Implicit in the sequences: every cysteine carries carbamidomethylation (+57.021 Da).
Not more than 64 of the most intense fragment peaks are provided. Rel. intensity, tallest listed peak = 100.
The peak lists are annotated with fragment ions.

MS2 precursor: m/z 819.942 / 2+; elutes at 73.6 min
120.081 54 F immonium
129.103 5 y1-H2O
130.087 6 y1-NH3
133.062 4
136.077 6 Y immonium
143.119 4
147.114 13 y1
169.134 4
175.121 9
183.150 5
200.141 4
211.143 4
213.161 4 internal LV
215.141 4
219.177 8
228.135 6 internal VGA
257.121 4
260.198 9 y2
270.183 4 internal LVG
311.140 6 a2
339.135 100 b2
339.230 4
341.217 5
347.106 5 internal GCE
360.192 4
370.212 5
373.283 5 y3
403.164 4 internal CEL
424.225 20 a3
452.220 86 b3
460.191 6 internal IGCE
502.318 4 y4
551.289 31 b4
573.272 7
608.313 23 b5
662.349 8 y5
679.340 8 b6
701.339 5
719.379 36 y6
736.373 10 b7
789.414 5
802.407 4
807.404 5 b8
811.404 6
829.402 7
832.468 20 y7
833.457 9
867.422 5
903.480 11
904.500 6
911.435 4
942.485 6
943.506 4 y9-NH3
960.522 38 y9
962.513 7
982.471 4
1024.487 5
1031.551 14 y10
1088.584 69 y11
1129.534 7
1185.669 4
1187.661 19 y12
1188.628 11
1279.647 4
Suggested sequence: [+27.9949]-YFLVGAGAIGCELLK (prob. 0.90)
Chemical formula: C76H119N17O21S
Monoisotopic mass: 1637.8487 Da
Bonds covered: 13 of 14
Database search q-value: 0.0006
Protein match: Ubiquitin-like modifier-activating enzyme 1 (UBA1, P22314)
Position in protein: 471-485
Neutral mass: 1637.869 Da

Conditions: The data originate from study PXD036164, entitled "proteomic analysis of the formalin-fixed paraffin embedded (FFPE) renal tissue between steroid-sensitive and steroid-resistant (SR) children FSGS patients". Species: Homo sapiens. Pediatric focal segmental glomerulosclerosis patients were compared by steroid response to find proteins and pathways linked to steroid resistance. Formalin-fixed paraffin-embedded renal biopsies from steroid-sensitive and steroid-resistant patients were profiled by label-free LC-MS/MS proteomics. Sample details: material: kidney biopsy, formalin-fixed paraffin-embedded; clinical group: focal segmental glomerulosclerosis (children). Proteolysis: trypsin. Precursors were fragmented using HCD; instrument: Q Exactive HF.